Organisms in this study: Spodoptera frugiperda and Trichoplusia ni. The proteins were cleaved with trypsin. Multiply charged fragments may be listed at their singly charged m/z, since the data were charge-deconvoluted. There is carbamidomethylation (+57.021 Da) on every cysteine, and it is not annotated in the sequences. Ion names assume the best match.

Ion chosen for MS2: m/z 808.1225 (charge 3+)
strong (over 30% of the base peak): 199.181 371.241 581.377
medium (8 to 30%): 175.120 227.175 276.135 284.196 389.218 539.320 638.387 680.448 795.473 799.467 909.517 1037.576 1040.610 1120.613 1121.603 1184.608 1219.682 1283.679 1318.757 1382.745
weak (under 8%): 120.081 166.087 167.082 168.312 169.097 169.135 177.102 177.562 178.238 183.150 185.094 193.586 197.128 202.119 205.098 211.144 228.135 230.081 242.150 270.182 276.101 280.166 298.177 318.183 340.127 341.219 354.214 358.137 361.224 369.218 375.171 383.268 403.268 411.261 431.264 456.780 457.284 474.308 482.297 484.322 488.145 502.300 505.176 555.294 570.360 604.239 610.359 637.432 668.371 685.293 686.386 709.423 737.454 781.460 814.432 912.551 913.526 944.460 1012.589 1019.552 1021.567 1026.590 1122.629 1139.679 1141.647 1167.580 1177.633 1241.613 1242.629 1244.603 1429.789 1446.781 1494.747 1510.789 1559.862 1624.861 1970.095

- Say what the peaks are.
  175.120 -> y1 +R | 371.241 -> y3 +PV | 484.322 -> y4 +I | 581.377 -> y5 +P | 680.448 -> y6 +V | 795.473 -> y7 +D | 909.517 -> y8 +N | 1037.576 -> y9 +Q | 1184.608 -> y10 +M[Oxidation] | 1283.679 -> y11 +V | 1382.745 -> y12 +V | 1510.789 -> y13 +Q | 227.175 -> b2 +II | 284.196 -> b3 +G | 431.264 -> b4 +F | 502.300 -> b5 +A | 686.386 -> b7 +PS | 799.467 -> b8 +L | 912.551 -> b9 +L | 1040.610 -> b10 +Q | 1139.679 -> b11 +V | 354.214 -> y3-NH3 | 1019.552 -> y9-H2O | 1120.613 -> y10-CH4SO | 1167.580 -> y10-NH3 | 1219.682 -> y11-CH4SO | 668.371 -> b7-H2O | 781.460 -> b8-H2O | 199.181 -> a2 | 403.268 -> a4 | 474.308 -> a5 | 169.097 -> internal AP | 169.135 -> internal VP-CO | 177.102 -> internal GF-CO | 183.150 -> internal PI-CO | 197.128 -> internal VP | 205.098 -> internal GF | 211.144 -> internal PI | 228.135 -> internal QV | 242.150 -> internal LQ | 276.101 -> internal M[Oxidation]Q | 276.135 -> internal GFA | 280.166 -> internal PSL-H2O | 298.177 -> internal PSL | 318.183 -> internal IGF | 341.219 -> internal LQV | 358.137 -> internal QND | 375.171 -> internal VM[Oxidation]Q | 389.218 -> internal IGFA | 411.261 -> internal PSLL | 539.320 -> internal PSLLQ | 638.387 -> internal PSLLQV | 120.081 -> Imm-F

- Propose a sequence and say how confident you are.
  1. IIGFAPSLLQVVM[Oxidation]QNDVPIPVR: 99%

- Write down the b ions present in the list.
  b2, b3, b4, b5, b7, b8, b9, b10 and b11.